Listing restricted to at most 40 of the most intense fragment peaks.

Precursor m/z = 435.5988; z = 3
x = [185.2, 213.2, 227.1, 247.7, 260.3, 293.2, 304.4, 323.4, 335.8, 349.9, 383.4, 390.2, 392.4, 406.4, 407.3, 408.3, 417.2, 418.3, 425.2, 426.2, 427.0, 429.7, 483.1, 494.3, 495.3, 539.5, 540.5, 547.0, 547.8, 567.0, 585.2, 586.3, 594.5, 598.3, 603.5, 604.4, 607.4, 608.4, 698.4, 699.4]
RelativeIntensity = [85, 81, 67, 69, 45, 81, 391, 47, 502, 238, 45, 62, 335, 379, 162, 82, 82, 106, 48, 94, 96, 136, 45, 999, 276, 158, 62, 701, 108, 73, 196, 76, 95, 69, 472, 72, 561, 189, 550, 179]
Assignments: 260.3 y2 | 494.3 y4 | 247.7 y4^2 | 607.4 y5 | 304.4 y5^2 | 418.3 y7^2 | 547.0 y9^2 | 603.5 y10^2 | 213.2 b2 | 585.2 b5 | 293.2 b5^2 | 698.4 b6 | 349.9 b6^2 | 406.4 b7^2 | 390.2 y3-NH3 | 594.5 y10-H2O^2 | 185.2 a2 | 429.7 precursor-H2O^3 | 495.3 y4 isotope | 586.3 b5 isotope | 608.4 y5 isotope | 699.4 b6 isotope
Plausible peptides:
1. VLKEDILSFIK (0.99)
Formula: C62H105N13O17; Calculated monoisotopic mass: 1303.7751 Da; Matched intensity: 74%; Bonds covered: 7 of 10; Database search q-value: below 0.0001

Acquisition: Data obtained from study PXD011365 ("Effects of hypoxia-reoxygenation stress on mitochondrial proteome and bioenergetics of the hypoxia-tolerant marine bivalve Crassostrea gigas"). Sample source (organism): Magallana gigas. Sample conditions: material: gill mitochondria; extract: phosphoprotein-enriched mitochondrial proteins. Enzyme used for proteolysis: trypsin. Expect fragment mass errors of up to 0.5 m/z.